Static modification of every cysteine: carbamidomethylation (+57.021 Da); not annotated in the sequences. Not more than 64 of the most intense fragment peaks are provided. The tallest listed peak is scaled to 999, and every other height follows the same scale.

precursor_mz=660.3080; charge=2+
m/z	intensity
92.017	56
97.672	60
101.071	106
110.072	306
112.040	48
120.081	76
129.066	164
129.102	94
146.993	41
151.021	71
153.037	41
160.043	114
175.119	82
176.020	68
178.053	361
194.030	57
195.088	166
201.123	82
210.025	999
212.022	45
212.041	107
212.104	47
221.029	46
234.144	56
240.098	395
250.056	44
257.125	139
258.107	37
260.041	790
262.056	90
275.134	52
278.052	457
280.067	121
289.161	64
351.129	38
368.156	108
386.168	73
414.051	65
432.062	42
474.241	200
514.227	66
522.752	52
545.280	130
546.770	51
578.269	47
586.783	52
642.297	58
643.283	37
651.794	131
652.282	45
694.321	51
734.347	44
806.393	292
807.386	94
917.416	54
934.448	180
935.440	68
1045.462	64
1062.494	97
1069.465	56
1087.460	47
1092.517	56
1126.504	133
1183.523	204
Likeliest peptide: (ac)-SQQQFNAGQNR, 99%
Modified residues: acetylation on the N-terminus
Elemental formula: C53H82N20O20
Theoretical neutral mass: 1318.6014 Da
Mass error: +0.0 ppm
Explained intensity: 31%
Stretches of unproven order: S1-Q2, F5-N6, G8-Q9
Peak assignments: imm Q (101.071), imm F (120.081), y1 (175.119), b2-H2O (240.098), internal AGQ (257.125), b2 (258.107), y2 (289.161), b3-H2O (368.156), b3 (386.168), y4 (474.241), b4 (514.227), y5 (545.280), y6-NH3 (642.297), b5-H2O (643.283), prec-NH3++ (651.794), y7 (806.393), y7 M+1 (807.386), y8-NH3 (917.416), y8 (934.448), y8 M+1 (935.440), y9 (1062.494)

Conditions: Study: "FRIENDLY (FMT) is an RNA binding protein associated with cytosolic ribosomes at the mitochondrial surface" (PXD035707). The biological material was derived from Arabidopsis thaliana. Data acquired on Q Exactive.